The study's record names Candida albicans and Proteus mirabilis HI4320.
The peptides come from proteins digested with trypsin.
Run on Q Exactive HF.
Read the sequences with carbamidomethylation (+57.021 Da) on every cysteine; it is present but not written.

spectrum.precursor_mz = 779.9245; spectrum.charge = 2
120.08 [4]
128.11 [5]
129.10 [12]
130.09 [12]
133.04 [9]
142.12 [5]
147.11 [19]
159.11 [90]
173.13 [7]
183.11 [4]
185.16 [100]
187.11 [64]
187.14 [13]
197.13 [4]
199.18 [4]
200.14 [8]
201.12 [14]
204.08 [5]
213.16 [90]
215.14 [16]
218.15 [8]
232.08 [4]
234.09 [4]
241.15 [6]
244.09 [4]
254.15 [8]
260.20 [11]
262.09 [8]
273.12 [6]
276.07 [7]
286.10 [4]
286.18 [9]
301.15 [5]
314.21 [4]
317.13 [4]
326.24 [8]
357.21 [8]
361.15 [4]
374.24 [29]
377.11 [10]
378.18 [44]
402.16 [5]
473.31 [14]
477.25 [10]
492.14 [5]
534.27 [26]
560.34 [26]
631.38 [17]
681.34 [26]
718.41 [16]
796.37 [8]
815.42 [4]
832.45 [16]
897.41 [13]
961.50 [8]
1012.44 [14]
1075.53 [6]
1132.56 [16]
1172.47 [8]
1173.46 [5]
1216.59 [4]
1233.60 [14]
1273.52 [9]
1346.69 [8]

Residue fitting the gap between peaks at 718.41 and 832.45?
A gap of 114.04 fits asparagine (N), residue mass 114.04.

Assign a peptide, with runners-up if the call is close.
IVLTGNENSASVNLK
How sure: confident

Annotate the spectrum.
129.10 = y1-H2O, 130.09 = y1-NH3, 147.11 = y1, 185.16 = a2, 187.14 = int(LT-CO), 197.13 = int(LT-H2O), 213.16 = b2, 215.14 = int(LT), 244.09 = int(NE), 260.20 = y2, 273.12 = int(TGN), 301.15 = int(SVN), 314.21 = int(VLT), 326.24 = b3, 357.21 = y3-NH3, 374.24 = y3, 402.16 = int(TGNE), 473.31 = y4, 560.34 = y5, 631.38 = y6, 718.41 = y7, 815.42 = y8-NH3, 832.45 = y8, 961.50 = y9, 1075.53 = y10, 1132.56 = y11, 1216.59 = y12-NH3, 1233.60 = y12, 1346.69 = y13
Further peaks fit a co-eluting peptide: SVVTCDTDFGVCAK/2 at m/z 779.85, with 187.11 = b2, 218.15 = y2, 286.18 = b3, 378.18 = y3, 477.25 = y4, 534.27 = y5, 681.34 = y6, 796.37 = y7, 897.41 = y8, 1012.44 = y9, 1172.47 = y10, 1273.52 = y11